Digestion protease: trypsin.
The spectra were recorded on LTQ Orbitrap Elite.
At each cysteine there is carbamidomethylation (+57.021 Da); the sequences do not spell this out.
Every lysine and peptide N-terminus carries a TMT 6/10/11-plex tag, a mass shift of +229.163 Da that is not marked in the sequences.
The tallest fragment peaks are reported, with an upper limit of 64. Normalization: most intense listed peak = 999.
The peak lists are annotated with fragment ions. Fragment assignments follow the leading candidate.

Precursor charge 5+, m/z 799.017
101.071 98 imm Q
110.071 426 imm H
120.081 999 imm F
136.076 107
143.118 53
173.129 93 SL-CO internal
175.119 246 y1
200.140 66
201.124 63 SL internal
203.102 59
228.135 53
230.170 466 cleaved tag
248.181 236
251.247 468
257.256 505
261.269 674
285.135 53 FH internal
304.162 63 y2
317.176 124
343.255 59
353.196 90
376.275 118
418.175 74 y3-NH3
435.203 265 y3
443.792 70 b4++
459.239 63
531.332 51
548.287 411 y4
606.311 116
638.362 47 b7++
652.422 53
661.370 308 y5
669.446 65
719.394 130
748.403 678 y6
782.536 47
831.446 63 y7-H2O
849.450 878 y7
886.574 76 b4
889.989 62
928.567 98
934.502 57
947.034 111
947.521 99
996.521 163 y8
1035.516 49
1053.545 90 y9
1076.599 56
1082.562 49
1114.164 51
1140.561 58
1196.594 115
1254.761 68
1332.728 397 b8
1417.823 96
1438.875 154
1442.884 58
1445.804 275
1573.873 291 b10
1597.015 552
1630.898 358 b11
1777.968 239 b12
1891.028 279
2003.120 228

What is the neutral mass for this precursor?
It is 3990.049 Da, since (m/z − 1.00728) × 5 gives that value.

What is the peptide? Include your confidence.
1) KLADQCTGLQGFLIFHSFGGGTGSGFTSLLMER | 98%

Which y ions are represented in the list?
y1, y2, y3, y4, y5, y6, y7, y8 and y9.

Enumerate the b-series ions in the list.
b4, b7, b8, b10, b11 and b12.

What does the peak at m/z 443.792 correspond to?
m/z: 443.792 | Ion: b4++ | Description: the first 4 residues (KLAD), charge 2+

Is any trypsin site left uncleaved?
The number of missed sites is 1: after K1.